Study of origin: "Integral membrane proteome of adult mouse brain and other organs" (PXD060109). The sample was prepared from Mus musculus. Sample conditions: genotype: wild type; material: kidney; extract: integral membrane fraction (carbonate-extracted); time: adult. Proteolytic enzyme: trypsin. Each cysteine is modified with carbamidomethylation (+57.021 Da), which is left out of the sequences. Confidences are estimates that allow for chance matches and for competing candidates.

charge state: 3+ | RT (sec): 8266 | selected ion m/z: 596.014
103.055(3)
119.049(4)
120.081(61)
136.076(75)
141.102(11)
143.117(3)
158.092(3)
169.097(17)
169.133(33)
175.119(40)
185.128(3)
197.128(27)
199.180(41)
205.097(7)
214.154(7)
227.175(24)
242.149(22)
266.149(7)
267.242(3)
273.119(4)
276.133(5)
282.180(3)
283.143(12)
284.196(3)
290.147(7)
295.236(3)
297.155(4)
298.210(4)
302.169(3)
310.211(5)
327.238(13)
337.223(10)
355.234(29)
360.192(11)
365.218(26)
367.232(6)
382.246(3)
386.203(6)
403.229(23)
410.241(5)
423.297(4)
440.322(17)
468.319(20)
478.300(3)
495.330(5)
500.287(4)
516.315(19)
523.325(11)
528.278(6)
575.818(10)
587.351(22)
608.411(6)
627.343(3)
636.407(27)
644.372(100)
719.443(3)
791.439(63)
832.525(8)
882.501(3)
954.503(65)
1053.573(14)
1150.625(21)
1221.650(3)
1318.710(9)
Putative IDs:
- LLAGIPAPVYFGALIDR 99%
Modified residues: none
Formula: C86H136N20O21
Calculated monoisotopic mass: 1785.0189 Da
Cleavages seen: 15 of 16
Protein match: Solute carrier organic anion transporter family member 1A1 (Slco1a1, Q9QXZ6)
Order taken from the database: none
Fragment ions:
175.119  y1
290.147  y2
403.229  y3
516.315  y4
587.351  y5
644.372  y6
791.439  y7
954.503  y8
1053.573  y9
1150.625  y10
575.818  y10(2+)
1221.650  y11
1318.710  y12
227.175  b2
298.210  b3
355.234  b4
468.319  b5
636.407  b7
832.525  b9
158.092  y1-NH3
273.119  y2-NH3
386.203  y3-NH3
627.343  y6-NH3
337.223  b4-H2O
199.180  a2
327.238  a4
440.322  a5
608.411  a7
141.102  internal-PA-CO
169.097  internal-PA
169.133  internal-PV-CO
185.128  internal-LA
197.128  internal-PV
205.097  internal-FG
242.149  internal-LAG
266.149  internal-PAP
276.133  internal-FGA
282.180  internal-IPA
360.192  internal-PVY
365.218  internal-PAPV
528.278  internal-PAPVY
120.081  Imm-F
136.076  Imm-Y